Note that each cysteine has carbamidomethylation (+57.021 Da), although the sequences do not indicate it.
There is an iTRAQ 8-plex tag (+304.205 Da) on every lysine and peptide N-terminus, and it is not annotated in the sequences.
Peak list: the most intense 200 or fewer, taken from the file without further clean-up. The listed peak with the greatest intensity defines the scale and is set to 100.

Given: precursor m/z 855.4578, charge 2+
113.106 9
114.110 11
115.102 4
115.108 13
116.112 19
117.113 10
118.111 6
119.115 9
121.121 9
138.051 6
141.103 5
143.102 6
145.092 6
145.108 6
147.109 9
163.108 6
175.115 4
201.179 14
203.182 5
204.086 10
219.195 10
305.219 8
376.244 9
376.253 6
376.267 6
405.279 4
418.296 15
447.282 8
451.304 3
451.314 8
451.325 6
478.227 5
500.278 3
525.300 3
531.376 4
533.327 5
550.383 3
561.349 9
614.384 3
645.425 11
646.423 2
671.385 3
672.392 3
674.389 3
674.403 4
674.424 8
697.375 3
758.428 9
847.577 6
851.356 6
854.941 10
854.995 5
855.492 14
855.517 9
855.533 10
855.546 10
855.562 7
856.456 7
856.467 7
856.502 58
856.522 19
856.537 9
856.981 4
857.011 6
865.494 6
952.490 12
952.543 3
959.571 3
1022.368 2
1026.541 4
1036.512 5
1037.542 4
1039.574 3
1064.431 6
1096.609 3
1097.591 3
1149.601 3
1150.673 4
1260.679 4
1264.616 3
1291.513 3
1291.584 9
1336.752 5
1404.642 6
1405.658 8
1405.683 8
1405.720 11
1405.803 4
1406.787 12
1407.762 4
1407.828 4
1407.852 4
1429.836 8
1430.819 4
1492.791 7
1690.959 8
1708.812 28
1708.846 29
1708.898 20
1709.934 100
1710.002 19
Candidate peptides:
1) AANIYDSGYK (90%)
Modified residues: only the fixed ones
Theoretical neutral mass: 1708.9246 Da
Mass error: -13.7 ppm
Matched intensity: 18%
Backbone bonds with an ion: 8 of 9
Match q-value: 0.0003
Measured neutral mass: 1708.901 Da
Peak assignments: 113.106 -> tag reporter, 114.110 -> tag reporter, 115.102 -> tag reporter, 115.108 -> tag reporter, 116.112 -> tag reporter, 117.113 -> tag reporter, 118.111 -> tag reporter, 119.115 -> tag reporter, 121.121 -> tag reporter, 376.253 -> b1, 447.282 -> b2, 451.314 -> y1, 533.327 -> a3, 614.384 -> y2, 671.385 -> y3, 674.424 -> b4, 758.428 -> y4, 952.490 -> b6, 1036.512 -> y6, 1149.601 -> y7

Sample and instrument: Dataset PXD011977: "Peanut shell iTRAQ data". The biological material was derived from Arachis hypogaea. Sample conditions: run type: fraction series; material: shell; extract: high-pH reversed-phase peptide fraction; itraq channels: mixed treatment conditions. The proteins had been digested by trypsin. Measurements were performed with TripleTOF 5600 as the instrument.